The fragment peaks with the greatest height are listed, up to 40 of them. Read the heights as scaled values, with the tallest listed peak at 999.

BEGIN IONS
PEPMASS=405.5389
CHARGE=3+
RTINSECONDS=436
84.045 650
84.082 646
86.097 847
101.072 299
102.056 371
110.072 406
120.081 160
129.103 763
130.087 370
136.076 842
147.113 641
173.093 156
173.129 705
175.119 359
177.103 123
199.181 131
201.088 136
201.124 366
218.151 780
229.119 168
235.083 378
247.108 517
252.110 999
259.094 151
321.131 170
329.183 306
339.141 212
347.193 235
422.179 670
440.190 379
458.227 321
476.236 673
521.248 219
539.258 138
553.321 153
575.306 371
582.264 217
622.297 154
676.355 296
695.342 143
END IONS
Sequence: NHSTVTVEEAK
Conf.: high, 99%
Modified residues: none
Calculated mass: 1213.5939 Da
Matched intensity: 71%
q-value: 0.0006
Neutral mass: 1213.595 Da
Order not fixed by the main ion series: N1-H2
Labelled peaks: y1 147.113; y2 218.151; y3 347.193; y4 476.236; y5 575.306; y6 676.355; b2 252.110; b3 339.141; b4 440.190; b5 539.258; y1-H2O 129.103; y1-NH3 130.087; y2-NH3 201.124; y3-H2O 329.183; y4-H2O 458.227; b2-NH3 235.083; b3-H2O 321.131; b4-H2O 422.179; b5-H2O 521.248; b6-H2O 622.297; internal-EA-CO 173.093; internal-EA 201.088; internal-VE 229.119; internal-EE 259.094; immonium E-H2O 84.045; immonium K-NH3 84.082; immonium E 102.056; immonium H 110.072

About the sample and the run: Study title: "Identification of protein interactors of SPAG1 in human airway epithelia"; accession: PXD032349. The sample was prepared from Homo sapiens. Digestion: trypsin. Tandem mass spectra were obtained on Q Exactive HF by means of HCD fragmentation.